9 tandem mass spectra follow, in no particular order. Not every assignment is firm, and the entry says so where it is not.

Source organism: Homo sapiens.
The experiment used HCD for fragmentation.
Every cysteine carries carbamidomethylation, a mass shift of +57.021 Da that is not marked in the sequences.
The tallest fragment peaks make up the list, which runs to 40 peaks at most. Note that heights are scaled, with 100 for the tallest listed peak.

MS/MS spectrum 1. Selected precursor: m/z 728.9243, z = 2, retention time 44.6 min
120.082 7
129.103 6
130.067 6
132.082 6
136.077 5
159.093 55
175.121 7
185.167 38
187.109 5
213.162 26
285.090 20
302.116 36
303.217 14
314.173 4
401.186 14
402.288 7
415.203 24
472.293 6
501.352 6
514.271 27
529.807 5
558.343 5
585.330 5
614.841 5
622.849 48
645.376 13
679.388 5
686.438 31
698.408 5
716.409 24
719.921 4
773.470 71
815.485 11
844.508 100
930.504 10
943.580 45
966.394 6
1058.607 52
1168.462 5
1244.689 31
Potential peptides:
- VLWDVASGQVVRK - 99%
Labelled peaks: 303.22 y2+, 402.29 y3+, 501.35 y4+, 686.44 y6+, 773.47 y7+, 844.51 y8+, 943.58 y9+, 472.29 y9++, 1058.61 y10+, 529.81 y10++, 1244.69 y11+, 622.85 y11++, 679.39 y12++, 213.16 b2+, 514.27 b4+, 129.10 y1-H2O+, 185.17 a2+, 719.92 parent-H2O++, 302.12 internal-WD, 401.19 internal-WDV, 415.20 internal-LWD, 159.09 imm(W)

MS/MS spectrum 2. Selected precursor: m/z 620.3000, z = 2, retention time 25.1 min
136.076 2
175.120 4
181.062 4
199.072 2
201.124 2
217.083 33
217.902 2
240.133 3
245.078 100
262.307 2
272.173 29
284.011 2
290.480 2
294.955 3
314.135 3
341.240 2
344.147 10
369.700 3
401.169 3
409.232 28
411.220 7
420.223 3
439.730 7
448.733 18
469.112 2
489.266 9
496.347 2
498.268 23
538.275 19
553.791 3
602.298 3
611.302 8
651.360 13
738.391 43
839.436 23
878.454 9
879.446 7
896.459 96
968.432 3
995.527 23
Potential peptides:
- DEVGTSIEHPR - 90%
Labelled peaks: 175.12 y1+, 272.17 y2+, 409.23 y3+, 538.28 y4+, 651.36 y5+, 738.39 y6+, 369.70 y6++, 839.44 y7+, 420.22 y7++, 896.46 y8+, 448.73 y8++, 995.53 y9+, 498.27 y9++, 245.08 b2+, 344.15 b3+, 401.17 b4+, 968.43 b9+, 411.22 y7-H2O++, 878.45 y8-H2O+, 439.73 y8-H2O++, 489.27 y9-H2O++, 553.79 y10-H2O++, 217.08 a2+, 611.30 parent-H2O++, 201.12 internal-SI

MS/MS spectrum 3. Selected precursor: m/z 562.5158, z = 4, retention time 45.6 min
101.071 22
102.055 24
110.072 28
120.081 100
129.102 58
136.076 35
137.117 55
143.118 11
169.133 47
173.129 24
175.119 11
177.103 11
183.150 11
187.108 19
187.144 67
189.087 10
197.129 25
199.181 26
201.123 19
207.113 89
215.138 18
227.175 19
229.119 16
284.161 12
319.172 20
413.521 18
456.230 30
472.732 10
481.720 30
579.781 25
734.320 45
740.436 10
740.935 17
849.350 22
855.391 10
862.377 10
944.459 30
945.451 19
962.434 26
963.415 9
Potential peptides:
- SFDDRGPSLNPVLDYDHGSR - 90%
Labelled peaks: 175.12 y1+, 319.17 y3+, 456.23 y4+, 734.32 y6+, 849.35 y7+, 962.43 y8+, 481.72 y8++, 579.78 y10++, 862.38 b8+, 207.11 a2+, 169.13 internal-PV-CO, 173.13 internal-SL-CO, 197.13 internal-PV, 201.12 internal-SL, 229.12 internal-LD, 110.07 imm(H), 120.08 imm(F), 136.08 imm(Y)

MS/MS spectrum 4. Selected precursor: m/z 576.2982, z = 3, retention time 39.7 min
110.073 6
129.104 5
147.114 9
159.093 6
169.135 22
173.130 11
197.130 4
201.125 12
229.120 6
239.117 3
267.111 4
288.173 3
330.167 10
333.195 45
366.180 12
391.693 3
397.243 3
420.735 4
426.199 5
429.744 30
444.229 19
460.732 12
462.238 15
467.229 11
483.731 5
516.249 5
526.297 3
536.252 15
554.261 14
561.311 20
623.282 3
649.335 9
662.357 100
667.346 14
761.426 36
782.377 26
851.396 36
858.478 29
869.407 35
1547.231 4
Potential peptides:
- VEHTSLDSPVTVEWK - 99%
Labelled peaks: 147.11 y1+, 333.20 y2+, 462.24 y3+, 561.31 y4+, 662.36 y5+, 761.43 y6+, 858.48 y7+, 429.74 y7++, 229.12 b2+, 366.18 b3+, 467.23 b4+, 554.26 b5+, 667.35 b6+, 782.38 b7+, 391.69 b7++, 869.41 b8+, 483.73 b9++, 129.10 y1-H2O+, 444.23 y3-H2O+, 420.74 y7-H2O++, 536.25 b5-H2O+, 649.34 b6-H2O+, 851.40 b8-H2O+, 426.20 b8-H2O++, 201.13 a2+, 169.14 internal-PV-CO, 197.13 internal-PV, 239.12 internal-HT, 267.11 internal-EH, 330.17 internal-TVE, 516.25 internal-TVEW, 110.07 imm(H), 159.09 imm(W)

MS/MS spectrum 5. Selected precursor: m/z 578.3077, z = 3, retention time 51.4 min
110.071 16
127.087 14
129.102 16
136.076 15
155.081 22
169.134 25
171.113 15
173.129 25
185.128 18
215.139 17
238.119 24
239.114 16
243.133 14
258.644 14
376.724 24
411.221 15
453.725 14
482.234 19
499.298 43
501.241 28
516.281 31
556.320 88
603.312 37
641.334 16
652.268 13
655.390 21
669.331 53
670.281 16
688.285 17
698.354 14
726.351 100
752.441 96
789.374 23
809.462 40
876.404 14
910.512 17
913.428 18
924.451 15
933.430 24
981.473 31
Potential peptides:
- RGETGPAGPTGPVGPVGAR - 99%
Labelled peaks: 499.30 y5+, 556.32 y6+, 655.39 y7+, 752.44 y8+, 376.72 y8++, 809.46 y9+, 910.51 y10+, 501.24 b5+, 669.33 b7+, 726.35 b8+, 924.45 b10+, 981.47 b11+, 453.73 b10-H2O++, 482.23 b11-H2O++, 641.33 a7+, 698.35 a8+, 127.09 internal-GP-CO, 155.08 internal-GP

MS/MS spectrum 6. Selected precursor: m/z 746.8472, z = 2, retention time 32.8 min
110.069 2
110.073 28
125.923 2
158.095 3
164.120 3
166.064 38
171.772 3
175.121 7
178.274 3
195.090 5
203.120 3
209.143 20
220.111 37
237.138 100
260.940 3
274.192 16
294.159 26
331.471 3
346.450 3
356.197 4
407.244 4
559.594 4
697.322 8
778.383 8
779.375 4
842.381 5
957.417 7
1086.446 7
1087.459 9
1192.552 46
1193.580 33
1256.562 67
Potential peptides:
- VHGLEDEM[Oxidation]YEVR - 99%
Labelled peaks: 175.12 y1+, 274.19 y2+, 842.38 y6+, 957.42 y7+, 1086.45 y8+, 1256.56 y10+, 237.14 b2+, 294.16 b3+, 407.24 b4+, 158.10 y1-NH3+, 778.38 y6-CH4SO+, 209.14 a2+, 195.09 internal-HG, 110.07 imm(H), 1087.46 y8+ M+1

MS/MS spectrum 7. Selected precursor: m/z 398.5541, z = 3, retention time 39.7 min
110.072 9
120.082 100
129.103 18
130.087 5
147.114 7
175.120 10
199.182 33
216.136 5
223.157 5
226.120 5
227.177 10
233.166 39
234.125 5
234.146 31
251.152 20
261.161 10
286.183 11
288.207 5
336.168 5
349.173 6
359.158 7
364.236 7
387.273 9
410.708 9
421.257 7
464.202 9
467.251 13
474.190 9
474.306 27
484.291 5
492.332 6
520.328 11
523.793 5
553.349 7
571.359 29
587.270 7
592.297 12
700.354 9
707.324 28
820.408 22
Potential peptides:
- FLLLDKDDSK - 99%
Labelled peaks: 147.11 y1+, 234.15 y2+, 349.17 y3+, 464.20 y4+, 592.30 y5+, 707.32 y6+, 820.41 y7+, 410.71 y7++, 467.25 y8++, 523.79 y9++, 261.16 b2+, 129.10 y1-H2O+, 130.09 y1-NH3+, 216.14 y2-H2O+, 233.17 a2+, 199.18 internal-LL-CO, 227.18 internal-LL, 359.16 internal-DKD, 120.08 imm(F)

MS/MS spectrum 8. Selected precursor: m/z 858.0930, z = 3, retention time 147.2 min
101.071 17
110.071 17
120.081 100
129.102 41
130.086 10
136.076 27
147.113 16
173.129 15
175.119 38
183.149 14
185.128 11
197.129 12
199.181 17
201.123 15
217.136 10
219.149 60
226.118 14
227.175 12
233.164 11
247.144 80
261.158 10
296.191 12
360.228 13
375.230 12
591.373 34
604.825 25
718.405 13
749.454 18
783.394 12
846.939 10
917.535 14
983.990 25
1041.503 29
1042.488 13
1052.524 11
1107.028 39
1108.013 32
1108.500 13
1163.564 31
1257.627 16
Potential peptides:
- VFIMDNCEELIPEYLN[Deamidated]FIRGV - 80%
- VFIMDNCEELIPEYLNFIRGV isolated at M+1 - 5%
The 1 Da shift has two readings: isotope or deamidation.
Labelled peaks under the best match: 591.37 y5+, 296.19 y5++, 604.83 y10++, 846.94 y14++, 983.99 y16++, 1041.50 y17++, 1107.03 y18++, 1163.56 y19++, 247.14 b2+, 360.23 b3+, 219.15 a2+, 199.18 internal-LI-CO, 227.18 internal-LI, 120.08 imm(F), 136.08 imm(Y)

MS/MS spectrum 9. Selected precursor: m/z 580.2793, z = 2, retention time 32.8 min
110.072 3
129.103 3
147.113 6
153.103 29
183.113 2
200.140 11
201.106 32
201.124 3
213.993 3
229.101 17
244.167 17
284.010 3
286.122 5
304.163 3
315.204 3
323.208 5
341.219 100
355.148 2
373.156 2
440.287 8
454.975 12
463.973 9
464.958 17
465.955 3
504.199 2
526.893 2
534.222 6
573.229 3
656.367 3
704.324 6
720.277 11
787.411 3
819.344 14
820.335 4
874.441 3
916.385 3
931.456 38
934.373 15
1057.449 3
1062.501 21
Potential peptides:
- PMGSMSEVPPK - 99%
Labelled peaks: 147.11 y1+, 244.17 y2+, 341.22 y3+, 440.29 y4+, 656.37 y6+, 787.41 y7+, 874.44 y8+, 931.46 y9+, 1062.50 y10+, 229.10 b2+, 286.12 b3+, 373.16 b4+, 504.20 b5+, 720.28 b7+, 819.34 b8+, 916.39 b9+, 129.10 y1-H2O+, 323.21 y3-H2O+, 355.15 b4-H2O+, 201.11 a2+